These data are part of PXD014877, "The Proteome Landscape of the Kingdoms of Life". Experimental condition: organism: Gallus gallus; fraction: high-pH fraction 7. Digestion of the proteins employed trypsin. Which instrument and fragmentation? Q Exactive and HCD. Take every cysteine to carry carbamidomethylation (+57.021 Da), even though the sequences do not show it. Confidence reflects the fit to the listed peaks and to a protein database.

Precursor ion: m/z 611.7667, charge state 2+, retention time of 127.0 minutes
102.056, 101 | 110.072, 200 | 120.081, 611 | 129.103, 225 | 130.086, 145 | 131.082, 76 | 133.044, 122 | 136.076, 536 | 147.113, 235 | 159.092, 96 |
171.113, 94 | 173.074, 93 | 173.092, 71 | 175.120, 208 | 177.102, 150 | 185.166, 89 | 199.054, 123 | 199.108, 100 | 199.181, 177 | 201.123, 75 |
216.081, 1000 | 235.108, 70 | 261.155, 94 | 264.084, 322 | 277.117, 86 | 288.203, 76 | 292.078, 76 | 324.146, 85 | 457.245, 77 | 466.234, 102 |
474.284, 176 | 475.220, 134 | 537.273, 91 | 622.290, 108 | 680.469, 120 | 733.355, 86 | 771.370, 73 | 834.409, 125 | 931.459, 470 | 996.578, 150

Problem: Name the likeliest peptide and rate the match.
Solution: CMPTFQ[+0.9840]FYK
Match confidence: 0.98

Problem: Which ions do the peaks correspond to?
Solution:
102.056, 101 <?> | 110.072, 200 <?> | 120.081, 611 <F immonium> | 129.103, 225 <y1-H2O> | 130.086, 145 <y1-NH3> | 131.082, 76 <?> | 133.044, 122 <a1> | 136.076, 536 <Y immonium> | 147.113, 235 <y1> | 159.092, 96 <?> |
171.113, 94 <PT-CO internal> | 173.074, 93 <?> | 173.092, 71 <?> | 175.120, 208 <?> | 177.102, 150 <?> | 185.166, 89 <?> | 199.054, 123 <?> | 199.108, 100 <PT internal> | 199.181, 177 <?> | 201.123, 75 <?> |
216.081, 1000 <?> | 235.108, 70 <?> | 261.155, 94 <?> | 264.084, 322 <a2> | 277.117, 86 <FQ[+0.9840] internal> | 288.203, 76 <?> | 292.078, 76 <b2> | 324.146, 85 <?> | 457.245, 77 <y3> | 466.234, 102 <y7^2+> |
474.284, 176 <?> | 475.220, 134 <PTFQ[+0.9840] internal> | 537.273, 91 <?> | 622.290, 108 <PTFQ[+0.9840]F internal> | 680.469, 120 <?> | 733.355, 86 <y5> | 771.370, 73 <?> | 834.409, 125 <y6> | 931.459, 470 <y7> | 996.578, 150 <?>